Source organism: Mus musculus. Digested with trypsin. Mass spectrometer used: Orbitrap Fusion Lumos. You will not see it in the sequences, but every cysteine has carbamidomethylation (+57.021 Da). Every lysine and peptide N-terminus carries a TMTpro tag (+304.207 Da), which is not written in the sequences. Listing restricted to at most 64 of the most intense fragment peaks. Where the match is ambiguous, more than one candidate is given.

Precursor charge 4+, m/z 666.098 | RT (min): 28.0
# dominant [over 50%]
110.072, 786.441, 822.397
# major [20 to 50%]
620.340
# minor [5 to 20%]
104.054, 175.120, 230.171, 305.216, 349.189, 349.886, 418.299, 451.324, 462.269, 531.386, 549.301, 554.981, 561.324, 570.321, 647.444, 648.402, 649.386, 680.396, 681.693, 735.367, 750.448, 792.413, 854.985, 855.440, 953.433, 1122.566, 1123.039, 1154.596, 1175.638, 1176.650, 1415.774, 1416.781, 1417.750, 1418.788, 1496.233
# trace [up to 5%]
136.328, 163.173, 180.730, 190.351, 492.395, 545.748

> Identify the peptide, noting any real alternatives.
ILVSSSRPQSPDHMSDASISSR
Reliability: secure

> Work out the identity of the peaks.
175.120 [y(1)]; 349.189 [y(3)]; 462.269 [y(4)]; 549.301 [y(5)]; 620.340 [y(6)]; 735.367 [y(7)]; 822.397 [y(8)]; 953.433 [y(9)]; 545.748 [y(10)++]; 418.299 [b(1)]; 531.386 [b(2)]; 680.396 [b(10)++]; 786.441 [b(12)++]; 854.985 [b(13)++]; 570.321 [b(13)+++]; 104.054 [imm M]; 110.072 [imm H]; 305.216 [tag ion]

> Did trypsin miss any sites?
None were missed.

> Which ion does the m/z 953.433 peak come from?
The ion y(9) gives the peak at m/z 953.433; it corresponds to the last 9 residues (MSDASISSR), charge 1+.

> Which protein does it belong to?
Capping protein inhibiting regulator of actin like (Cracdl, E9Q3M9), residues 180 to 201.